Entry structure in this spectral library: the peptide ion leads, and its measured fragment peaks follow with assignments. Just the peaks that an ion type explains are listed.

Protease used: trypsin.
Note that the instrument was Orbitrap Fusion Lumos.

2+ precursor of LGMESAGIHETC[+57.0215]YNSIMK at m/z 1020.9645
161.074 117 int(GM-CO)
171.112 137 b2
189.068 144 int(GM)
260.142 132 y2-H2O
267.108 159 int(HE)
278.152 999 y2
302.154 242 b3
318.112 138 int(GME)
391.235 175 y3
478.264 249 y4
641.780 146 y10++
646.291 255 b7
816.844 153 b15-H2O++
896.428 279 b9
1016.452 344 y8
1025.463 335 b10
1145.491 388 y9
1282.546 740 y10
1286.564 251 b12
1452.639 227 y12
1610.707 219 y14
1632.686 263 b15-H2O
1650.676 249 b15
Reliability: 0.99